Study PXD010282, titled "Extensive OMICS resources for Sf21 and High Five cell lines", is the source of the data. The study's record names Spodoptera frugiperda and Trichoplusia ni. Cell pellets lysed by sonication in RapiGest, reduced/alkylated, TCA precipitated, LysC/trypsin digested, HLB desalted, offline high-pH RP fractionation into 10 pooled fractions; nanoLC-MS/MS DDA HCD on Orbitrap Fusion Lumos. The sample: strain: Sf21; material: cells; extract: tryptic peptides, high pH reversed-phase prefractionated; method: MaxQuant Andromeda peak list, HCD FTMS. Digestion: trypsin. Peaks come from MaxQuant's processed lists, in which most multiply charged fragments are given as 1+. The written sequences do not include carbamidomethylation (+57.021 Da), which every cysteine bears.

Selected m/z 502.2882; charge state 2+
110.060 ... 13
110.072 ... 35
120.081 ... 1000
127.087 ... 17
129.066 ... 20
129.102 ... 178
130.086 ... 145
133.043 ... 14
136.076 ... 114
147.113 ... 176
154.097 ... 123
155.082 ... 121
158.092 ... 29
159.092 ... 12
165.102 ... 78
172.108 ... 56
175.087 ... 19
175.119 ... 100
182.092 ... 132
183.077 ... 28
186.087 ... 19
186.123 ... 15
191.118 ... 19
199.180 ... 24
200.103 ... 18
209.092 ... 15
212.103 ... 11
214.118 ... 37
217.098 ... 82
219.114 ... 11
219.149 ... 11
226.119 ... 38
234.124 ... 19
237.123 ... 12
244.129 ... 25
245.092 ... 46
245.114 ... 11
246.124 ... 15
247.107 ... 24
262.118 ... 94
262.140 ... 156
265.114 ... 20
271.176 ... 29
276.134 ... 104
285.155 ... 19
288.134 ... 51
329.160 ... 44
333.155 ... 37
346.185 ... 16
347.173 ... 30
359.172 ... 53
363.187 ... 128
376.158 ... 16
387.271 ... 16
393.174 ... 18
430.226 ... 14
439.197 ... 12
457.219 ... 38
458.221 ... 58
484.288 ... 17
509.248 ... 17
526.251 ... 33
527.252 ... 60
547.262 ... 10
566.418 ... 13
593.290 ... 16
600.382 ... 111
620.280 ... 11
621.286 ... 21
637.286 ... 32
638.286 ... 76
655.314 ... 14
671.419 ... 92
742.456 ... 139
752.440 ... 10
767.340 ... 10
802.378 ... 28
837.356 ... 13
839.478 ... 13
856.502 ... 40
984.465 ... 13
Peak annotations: 175.119 [y1], 387.271 [y3], 600.382 [y5], 671.419 [y6], 742.456 [y7], 856.502 [y8], 262.118 [b2], 333.155 [b3], 158.092 [y1-NH3], 271.176 [y2-NH3], 484.288 [y4-NH3], 839.478 [y8-NH3], 245.092 [b2-NH3], 234.124 [a2], 285.155 [internal-AVN], 120.081 [immonium F]
Assignment: FNAAVNVIR - 0.99
PTMs: none
Cleavages seen: 6 of 8
Residues whose order the peaks leave open: V5-N6, V7-I8